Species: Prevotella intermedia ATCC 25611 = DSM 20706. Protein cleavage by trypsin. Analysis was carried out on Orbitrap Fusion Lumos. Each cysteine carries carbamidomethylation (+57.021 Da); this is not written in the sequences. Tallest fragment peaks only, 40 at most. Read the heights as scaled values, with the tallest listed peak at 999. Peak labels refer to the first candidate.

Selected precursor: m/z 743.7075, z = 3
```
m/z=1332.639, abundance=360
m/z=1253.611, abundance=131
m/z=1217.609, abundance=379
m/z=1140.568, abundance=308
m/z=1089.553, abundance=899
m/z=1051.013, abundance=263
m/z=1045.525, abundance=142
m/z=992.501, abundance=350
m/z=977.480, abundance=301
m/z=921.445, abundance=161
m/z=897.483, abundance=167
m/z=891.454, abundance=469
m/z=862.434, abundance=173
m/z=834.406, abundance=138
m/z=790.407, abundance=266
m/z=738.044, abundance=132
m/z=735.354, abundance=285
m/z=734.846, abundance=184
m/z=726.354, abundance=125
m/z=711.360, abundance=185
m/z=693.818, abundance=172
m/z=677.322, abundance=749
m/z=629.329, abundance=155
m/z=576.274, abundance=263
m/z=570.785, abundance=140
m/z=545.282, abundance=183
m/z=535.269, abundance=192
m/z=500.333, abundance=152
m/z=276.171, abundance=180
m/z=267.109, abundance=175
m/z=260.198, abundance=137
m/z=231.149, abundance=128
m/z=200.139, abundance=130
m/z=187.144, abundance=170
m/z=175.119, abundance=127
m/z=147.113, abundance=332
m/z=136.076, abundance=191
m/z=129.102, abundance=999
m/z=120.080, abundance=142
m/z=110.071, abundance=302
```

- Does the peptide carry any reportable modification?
  The answer is yes: deamidation on N8.

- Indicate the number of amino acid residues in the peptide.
  It has 20 residues.

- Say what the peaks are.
  175.119 = y(1) +R; 576.274 = y(5); 677.322 = y(6) +T; 790.407 = y(7) +I; 891.454 = y(8) +T; 992.501 = y(9) +T; 1089.553 = y(10) +P; 545.282 = y(10)(2+); 1217.609 = y(12) +GA; 1332.639 = y(13) +N(deam); 735.354 = y(14)(2+) +H; 977.480 = y(18)(2+); 1051.013 = y(19)(2+) +F; 276.171 = b(2) +KF; 897.483 = b(7); 535.269 = b(9)(2+) +N(deam)G; 1140.568 = b(10) +A; 570.785 = b(10)(2+); 726.354 = y(14)-H2O(2+); 629.329 = b(5)-H2O; 711.360 = b(13)-H2O(2+); 110.071 = imm H; 120.080 = imm F

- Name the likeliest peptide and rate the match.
  KFIEELHN(deam)GAPTTITNTGER - 99%